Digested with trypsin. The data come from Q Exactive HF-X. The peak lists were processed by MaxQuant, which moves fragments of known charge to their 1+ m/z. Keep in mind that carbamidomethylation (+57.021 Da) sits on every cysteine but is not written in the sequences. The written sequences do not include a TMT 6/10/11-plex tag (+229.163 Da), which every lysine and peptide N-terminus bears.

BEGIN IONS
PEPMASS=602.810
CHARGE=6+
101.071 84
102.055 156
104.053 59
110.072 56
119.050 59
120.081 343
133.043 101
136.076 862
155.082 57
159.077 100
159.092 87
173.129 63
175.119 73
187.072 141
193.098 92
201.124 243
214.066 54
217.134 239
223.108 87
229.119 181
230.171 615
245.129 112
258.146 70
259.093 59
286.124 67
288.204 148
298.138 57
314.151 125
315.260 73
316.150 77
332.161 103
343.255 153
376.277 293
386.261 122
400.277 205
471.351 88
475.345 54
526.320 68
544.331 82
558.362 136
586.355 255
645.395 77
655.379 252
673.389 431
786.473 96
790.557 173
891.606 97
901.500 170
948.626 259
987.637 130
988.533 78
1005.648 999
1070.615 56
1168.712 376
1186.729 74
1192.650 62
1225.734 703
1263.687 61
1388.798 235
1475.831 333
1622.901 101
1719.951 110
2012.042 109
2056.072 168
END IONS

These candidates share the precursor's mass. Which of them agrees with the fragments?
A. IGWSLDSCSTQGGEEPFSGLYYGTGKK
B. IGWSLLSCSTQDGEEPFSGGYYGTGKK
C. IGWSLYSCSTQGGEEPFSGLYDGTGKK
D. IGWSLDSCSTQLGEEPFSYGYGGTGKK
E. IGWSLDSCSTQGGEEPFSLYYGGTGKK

Option D.

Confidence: secure, 99%
Fragment matches:
  376.277 y1
  790.557 y3
  891.606 y4
  948.626 y5
  1005.648 y6
  1168.712 y7
  1225.734 y8
  1388.798 y9
  1475.831 y10
  1622.901 y11
  1719.951 y12
  343.255 b1
  400.277 b2
  586.355 b3
  673.389 b4
  786.473 b5
  901.500 b6
  988.533 b7
  987.637 y6-H2O
  655.379 b4-H2O
  315.260 a1
  558.362 a3
  645.395 a4
  159.077 internal GT
  173.129 internal SL-CO
  187.072 internal GE
  201.124 internal SL
  217.134 internal PF-CO
  229.119 internal LD
  245.129 internal PF
  259.093 internal EE
  298.138 internal SLD-H2O
  314.151 internal PFS-H2O
  316.150 internal SLD
  332.161 internal PFS
  101.071 Imm-Q
  102.055 Imm-E
  120.081 Imm-F
  133.043 Imm-C(cam)
  136.076 Imm-Y
  159.092 Imm-W
  230.171 cleaved tag